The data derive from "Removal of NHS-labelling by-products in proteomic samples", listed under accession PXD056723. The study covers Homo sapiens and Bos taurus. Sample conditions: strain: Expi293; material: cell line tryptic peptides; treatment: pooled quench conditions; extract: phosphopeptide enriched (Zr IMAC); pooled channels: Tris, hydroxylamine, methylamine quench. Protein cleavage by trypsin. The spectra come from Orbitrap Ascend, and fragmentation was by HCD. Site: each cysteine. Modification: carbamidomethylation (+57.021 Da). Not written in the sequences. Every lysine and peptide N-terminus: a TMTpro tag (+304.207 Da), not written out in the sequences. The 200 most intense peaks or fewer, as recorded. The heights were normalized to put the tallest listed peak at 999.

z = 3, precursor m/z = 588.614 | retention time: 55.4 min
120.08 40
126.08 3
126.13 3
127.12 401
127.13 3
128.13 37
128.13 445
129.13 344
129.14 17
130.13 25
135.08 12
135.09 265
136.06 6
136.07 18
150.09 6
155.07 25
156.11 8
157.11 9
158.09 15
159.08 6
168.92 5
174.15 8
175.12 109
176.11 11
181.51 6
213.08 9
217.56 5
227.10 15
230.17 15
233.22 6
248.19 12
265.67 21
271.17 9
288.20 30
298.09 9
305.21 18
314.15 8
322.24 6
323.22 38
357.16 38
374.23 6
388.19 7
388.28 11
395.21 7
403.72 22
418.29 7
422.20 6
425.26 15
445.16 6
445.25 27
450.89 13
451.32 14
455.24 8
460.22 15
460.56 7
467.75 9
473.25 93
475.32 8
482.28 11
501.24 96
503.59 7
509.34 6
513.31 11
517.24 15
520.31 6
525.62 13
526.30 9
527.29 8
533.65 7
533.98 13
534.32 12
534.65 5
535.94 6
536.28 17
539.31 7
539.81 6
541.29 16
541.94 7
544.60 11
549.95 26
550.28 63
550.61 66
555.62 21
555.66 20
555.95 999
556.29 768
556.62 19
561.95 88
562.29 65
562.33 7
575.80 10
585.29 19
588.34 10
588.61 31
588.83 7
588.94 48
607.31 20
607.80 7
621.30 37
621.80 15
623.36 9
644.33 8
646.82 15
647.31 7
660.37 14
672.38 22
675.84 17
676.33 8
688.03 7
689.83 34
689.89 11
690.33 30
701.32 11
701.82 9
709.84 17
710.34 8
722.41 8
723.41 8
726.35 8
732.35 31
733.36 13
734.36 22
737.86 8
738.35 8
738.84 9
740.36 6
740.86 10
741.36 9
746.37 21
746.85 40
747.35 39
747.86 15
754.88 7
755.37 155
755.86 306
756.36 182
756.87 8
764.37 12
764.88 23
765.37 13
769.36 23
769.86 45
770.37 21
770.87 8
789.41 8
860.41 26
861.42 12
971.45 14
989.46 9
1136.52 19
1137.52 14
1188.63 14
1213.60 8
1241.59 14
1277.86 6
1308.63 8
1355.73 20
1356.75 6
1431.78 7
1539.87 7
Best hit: S[+79.9663]RFEQFCHLR 0.99
Modified residues: phosphorylation on S1
Elemental formula: C68[13C]7H116N21[15N]2O22PS
Theoretical neutral mass: 1762.8299 Da
Matched intensity: 59%
Bond coverage: 9 of 9
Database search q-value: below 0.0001
Observed mass: 1762.820 Da
Identified fragments:
120.08: imm. F
126.13: tag reporter
127.12: tag reporter
127.13: tag reporter
128.13: tag reporter
128.13: tag reporter
129.13: tag reporter
129.14: tag reporter
130.13: tag reporter
157.11: y1-H2O
158.09: y1-NH3
175.12: y1
265.67: b2-H3PO4 2+
271.17: y2-NH3
288.20: y2
298.09: CH internal
305.21: cleaved tag
388.19: b3 2+
403.72: b4-H3PO4 2+
422.20: y6-NH3 2+
425.26: y3
445.16: FCH internal
467.75: b5-H3PO4 2+
541.29: b6-H3PO4 2+
555.95: precursor-H3PO4 3+
556.29: precursor-H3PO4 3+ 13C
556.62: precursor-H3PO4 3+ 13C2
585.29: y4
588.61: precursor 3+
588.94: precursor 3+ 13C
621.30: b7-H3PO4 2+
621.80: b7-H3PO4 2+ 13C
646.82: y9 2+
647.31: y9 2+ 13C
689.83: b8-H3PO4 2+
690.33: b8-H3PO4 2+ 13C
732.35: y5
733.36: y5 13C
746.37: b9-H3PO4 2+
860.41: y6
861.42: y6 13C
971.45: y7-H2O
989.46: y7
1136.52: y8
1137.52: y8 13C
1241.59: b7-H3PO4